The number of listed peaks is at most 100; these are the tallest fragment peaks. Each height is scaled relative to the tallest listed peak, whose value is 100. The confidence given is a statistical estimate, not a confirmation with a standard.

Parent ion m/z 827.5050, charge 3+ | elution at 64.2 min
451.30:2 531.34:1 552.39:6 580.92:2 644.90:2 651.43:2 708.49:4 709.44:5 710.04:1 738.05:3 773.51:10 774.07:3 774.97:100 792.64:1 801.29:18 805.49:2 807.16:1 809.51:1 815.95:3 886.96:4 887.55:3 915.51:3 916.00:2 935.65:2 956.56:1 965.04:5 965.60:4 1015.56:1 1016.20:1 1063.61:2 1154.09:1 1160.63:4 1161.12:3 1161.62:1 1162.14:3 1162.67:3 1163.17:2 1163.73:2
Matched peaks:
552.39 → y2
708.49 → y4
1063.61 → y8
815.95 → y13²⁺
580.92 → b5²⁺
644.90 → b6²⁺
709.44 → b7²⁺
738.05 → b8²⁺
773.51 → b9²⁺
886.96 → b11²⁺
915.51 → b12²⁺
965.04 → b13²⁺
Best hit: (tmtpro)-NK(tmtpro)PIVQEGALNGVTK(tmtpro) [confident, 99%]
Theoretical neutral mass: 2479.4944 Da | Mass error: -0.5 ppm | Explained intensity: 23% | From protein: Penicillin amidase (KY5_3385c, A0A291QA90)

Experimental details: Taxonomy: Streptomyces formicae. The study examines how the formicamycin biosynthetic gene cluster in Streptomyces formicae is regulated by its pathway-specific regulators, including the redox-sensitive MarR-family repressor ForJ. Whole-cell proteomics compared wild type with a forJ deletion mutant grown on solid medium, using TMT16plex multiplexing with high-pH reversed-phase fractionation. The sample: material: whole-cell biomass; medium: SFM agar; time: 5 days growth. Proteolysis was carried out with trypsin. Precursors were fragmented using CID; instrument: Orbitrap Eclipse. Fragment tolerance: 0.5 m/z.